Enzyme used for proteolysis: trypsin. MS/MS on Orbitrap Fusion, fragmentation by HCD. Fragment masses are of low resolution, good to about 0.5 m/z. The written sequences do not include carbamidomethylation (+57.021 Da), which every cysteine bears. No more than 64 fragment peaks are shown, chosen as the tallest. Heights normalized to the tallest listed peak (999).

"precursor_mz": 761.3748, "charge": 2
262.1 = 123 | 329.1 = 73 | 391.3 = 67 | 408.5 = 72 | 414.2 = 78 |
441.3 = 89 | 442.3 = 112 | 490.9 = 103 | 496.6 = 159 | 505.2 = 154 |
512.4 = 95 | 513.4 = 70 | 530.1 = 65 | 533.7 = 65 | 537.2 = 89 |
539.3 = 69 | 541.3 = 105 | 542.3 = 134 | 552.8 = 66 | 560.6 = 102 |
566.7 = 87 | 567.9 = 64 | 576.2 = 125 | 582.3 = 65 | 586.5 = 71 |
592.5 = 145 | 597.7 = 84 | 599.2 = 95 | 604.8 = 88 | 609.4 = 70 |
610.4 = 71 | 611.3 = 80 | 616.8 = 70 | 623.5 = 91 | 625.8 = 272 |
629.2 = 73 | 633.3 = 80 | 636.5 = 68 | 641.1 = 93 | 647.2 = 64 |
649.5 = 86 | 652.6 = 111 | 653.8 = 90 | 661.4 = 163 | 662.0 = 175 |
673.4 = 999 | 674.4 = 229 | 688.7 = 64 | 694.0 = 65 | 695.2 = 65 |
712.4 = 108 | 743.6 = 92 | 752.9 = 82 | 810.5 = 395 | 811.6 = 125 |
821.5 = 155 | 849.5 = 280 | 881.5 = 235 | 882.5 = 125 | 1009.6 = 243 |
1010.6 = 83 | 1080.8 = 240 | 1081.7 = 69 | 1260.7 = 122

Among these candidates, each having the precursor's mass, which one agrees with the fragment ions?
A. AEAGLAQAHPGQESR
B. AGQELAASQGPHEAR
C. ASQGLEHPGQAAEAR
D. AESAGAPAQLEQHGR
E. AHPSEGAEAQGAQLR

A, which is AEAGLAQAHPGQESR. b and y ions matched in the spectrum: 21 for A, 8 for B, 3 for C, 4 for D and 2 for E.

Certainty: confident
Peak identities:
262.1,y2
329.1,b4
391.3,y3
414.2,a5
441.3,y8++
442.3,b5
505.2,y9++
576.2,y5
597.7,y11++
625.8,y12++
661.4,y13++
673.4,y6
674.4,y6 isotope
712.4,b8
810.5,y7
811.6,y7 isotope
849.5,b9
881.5,y8
882.5,y8 isotope
1009.6,y9
1010.6,y9 isotope
1080.8,y10
1081.7,y10 isotope
1260.7,b13